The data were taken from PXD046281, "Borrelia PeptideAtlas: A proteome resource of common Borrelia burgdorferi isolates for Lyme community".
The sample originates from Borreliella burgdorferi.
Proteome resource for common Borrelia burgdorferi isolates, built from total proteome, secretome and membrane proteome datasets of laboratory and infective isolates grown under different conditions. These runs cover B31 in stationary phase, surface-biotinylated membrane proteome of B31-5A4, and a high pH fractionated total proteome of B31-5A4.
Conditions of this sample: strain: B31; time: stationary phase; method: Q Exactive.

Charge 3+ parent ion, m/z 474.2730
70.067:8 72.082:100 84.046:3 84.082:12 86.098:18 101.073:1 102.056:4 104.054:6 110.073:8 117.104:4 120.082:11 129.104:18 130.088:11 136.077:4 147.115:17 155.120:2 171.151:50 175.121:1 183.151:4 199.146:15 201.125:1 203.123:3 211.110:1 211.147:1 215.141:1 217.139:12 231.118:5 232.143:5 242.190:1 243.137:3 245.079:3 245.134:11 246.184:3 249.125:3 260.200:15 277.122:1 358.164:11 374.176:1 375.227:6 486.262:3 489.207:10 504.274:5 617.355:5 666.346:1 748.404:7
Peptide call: IMVLSLFIEN[Deamidated]LK - 0.99
Modified residues: deamidation on N10; Chemical formula: C67H113N13O18S; Order not fixed by the main ion series: I1-M2, V3-F7
Fragment annotation:
70.067 8 unassigned
72.082 100 imm. V
84.046 3 imm. E-H2O
84.082 12 imm. K-NH3
86.098 18 imm. L/I
101.073 1 unassigned
102.056 4 imm. E
104.054 6 imm. M
110.073 8 unassigned
117.104 4 unassigned
120.082 11 imm. F
129.104 18 y1-H2O
130.088 11 y1-NH3
136.077 4 unassigned
147.115 17 y1
155.120 2 unassigned
171.151 50 unassigned
175.121 1 unassigned
183.151 4 unassigned
199.146 15 unassigned
201.125 1 int. LS
203.123 3 int. MV-CO
211.110 1 unassigned
211.147 1 unassigned
215.141 1 int. IE-CO
217.139 12 a2
231.118 5 int. MV
232.143 5 unassigned
242.190 1 y2-H2O
243.137 3 int. IE
245.079 3 int. EN[Deamidated]
245.134 11 b2
246.184 3 unassigned
249.125 3 unassigned
260.200 15 y2
277.122 1 unassigned
358.164 11 int. IEN[Deamidated]
374.176 1 unassigned
375.227 6 y3
486.262 3 y4-H2O
489.207 10 unassigned
504.274 5 y4
617.355 5 y5
666.346 1 unassigned
748.404 7 unassigned